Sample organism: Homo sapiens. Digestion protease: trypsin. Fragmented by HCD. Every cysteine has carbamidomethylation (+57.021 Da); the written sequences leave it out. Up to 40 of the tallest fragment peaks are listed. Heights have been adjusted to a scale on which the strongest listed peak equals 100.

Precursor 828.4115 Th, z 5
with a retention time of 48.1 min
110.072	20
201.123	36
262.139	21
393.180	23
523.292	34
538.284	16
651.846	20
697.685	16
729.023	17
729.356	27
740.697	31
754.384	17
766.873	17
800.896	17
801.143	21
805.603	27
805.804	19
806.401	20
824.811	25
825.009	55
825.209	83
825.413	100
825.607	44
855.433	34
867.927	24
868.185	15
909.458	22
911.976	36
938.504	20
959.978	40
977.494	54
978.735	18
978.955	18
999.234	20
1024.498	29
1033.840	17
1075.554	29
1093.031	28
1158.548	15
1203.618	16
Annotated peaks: y2 262.139, y3 393.180, y6 754.384, y7 825.413, y8 938.504, y9 1075.554, y9++ 538.284, y10 1203.618, y11++ 651.846, y15++ 909.458, y16++ 959.978, y17++ 1024.498, y18++ 1093.031, y18+++ 729.023, y19++ 1158.548, b8++ 523.292, b14++ 855.433, b15++ 911.976, b16++ 977.494, b17+++ 697.685, b18+++ 740.697, a2 201.123, p-H2O^5 824.811, p-NH3^5 825.009, H immonium 110.072, y18+++ isotope 729.356, p-NH3^5 isotope 825.209
Assignment: DLFEQRKKYSNSNVIMHETSQYHVQHLATFIMDK (prob. 0.90)
PTMs: none
Formula: C183H281N51O55S2
From protein: Epidermal growth factor receptor kinase substrate 8-like protein 2 (EPS8L2, Q9H6S3)
Location: 31-64
Residues the ladder does not order: D1-K8, Y9-V14, S20-H23, T29-I31, D33-K34